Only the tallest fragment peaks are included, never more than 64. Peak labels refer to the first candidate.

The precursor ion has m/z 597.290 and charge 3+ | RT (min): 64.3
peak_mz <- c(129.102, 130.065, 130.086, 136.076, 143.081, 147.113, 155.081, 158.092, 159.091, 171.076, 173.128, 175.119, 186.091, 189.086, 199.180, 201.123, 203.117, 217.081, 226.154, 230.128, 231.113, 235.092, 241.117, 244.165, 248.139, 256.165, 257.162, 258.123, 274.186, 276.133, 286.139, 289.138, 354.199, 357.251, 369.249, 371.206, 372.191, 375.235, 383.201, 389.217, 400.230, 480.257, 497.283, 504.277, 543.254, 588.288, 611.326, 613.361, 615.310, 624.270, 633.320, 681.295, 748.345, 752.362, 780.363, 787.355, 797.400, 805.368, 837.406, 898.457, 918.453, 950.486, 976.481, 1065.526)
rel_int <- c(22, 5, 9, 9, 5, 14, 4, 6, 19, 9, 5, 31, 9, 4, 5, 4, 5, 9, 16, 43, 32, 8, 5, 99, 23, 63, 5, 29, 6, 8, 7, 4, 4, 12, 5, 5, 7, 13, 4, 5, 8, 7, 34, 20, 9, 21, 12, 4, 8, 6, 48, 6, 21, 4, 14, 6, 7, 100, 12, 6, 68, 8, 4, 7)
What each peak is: {"y7": 805.368, "y8": 918.453, "y5": 633.320, "y1": 175.119, "y6": 748.345, "y10-H2O++": 588.288, "y4": 504.277, "y3": 375.235, "y5-H2O": 615.310, "y9": 1065.526, "int(LGD)": 286.139, "y7-H2O": 787.355, "y2": 274.186, "y1-NH3": 158.092, "b2": 241.117, "y2-NH3": 257.162, "int(QFL)": 389.217}
Assignment: [Acetyl]-PTKPMQFLGDEETVR (fairly confident)
Elemental formula: C78H124N20O26S; Calculated monoisotopic mass: 1788.8716 Da; Backbone bonds with an ion: 10 of 14; Order not fixed by the main ion series: P1-T2, K3-Q6
Likely interfering peptide: SEAAHQGVITWNPPQR (3+), giving b2 217.081, y3 400.230, y4 497.283, y5 611.326, b6 624.270, b7 681.295, b8 780.363, y6 797.400, y7 898.457

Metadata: In terms of species, the sample is from Homo sapiens. Sample conditions: material: colon mucosa biopsy (sigmoid); clinical group: ulcerative colitis (non-inflamed tissue); method: nanoLC C18, Q Exactive Plus, positive DDA, label-free. Digestion protease: trypsin. The fragmentation method was HCD.